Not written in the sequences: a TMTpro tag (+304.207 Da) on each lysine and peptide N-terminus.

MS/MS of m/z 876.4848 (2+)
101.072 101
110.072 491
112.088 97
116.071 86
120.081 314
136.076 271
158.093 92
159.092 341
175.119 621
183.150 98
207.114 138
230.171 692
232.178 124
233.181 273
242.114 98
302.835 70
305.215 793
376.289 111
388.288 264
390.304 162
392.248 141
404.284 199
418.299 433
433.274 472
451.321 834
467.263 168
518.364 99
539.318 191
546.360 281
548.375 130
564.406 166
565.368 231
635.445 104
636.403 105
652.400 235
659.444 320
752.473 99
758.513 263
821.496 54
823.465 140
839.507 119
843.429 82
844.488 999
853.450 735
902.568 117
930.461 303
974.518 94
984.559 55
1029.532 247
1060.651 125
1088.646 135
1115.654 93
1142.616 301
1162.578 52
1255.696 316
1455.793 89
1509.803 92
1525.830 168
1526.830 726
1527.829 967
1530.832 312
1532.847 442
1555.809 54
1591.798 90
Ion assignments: imm(Q) 101.072; imm(R-NH3) 112.088; y1-NH3 158.093; imm(W) 159.092; y1 175.119; intact tag 305.215; b1 433.274; a2 518.364; b2 546.360; b3 659.444; b4 758.513; y7-CH4SO 843.429; prec-CH4SO++ 844.488; b6 902.568; y8-CH4SO 930.461; y9-CH4SO 1029.532; a7 1060.651; b7 1088.646; y10-CH4SO 1142.616; y11-CH4SO 1255.696
Proposed peptide: QLLVSGWWGM(+15.99)VR
Assignment confidence: high
Chemical formula: C75[13C]7H127N19[15N]2O19S
Monoisotopic mass: 1750.9513 Da
Share of listed intensity explained: 37%
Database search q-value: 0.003
Protein match: Delta(14)-sterol reductase TM7SF2 (Tm7sf2, Q71KT5)
Residues: 336-347
Protein's organism: Mus musculus
Neutral mass: 1750.955 Da

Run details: Sample species: Mus musculus. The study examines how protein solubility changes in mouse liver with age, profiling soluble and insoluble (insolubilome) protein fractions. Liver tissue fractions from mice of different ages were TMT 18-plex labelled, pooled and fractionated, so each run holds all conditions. Experimental condition: run type: fraction series; material: liver; fraction: 22. enzyme=trypsin. The measurements used Orbitrap Exploris 480 as the mass spectrometer and HCD for fragmentation.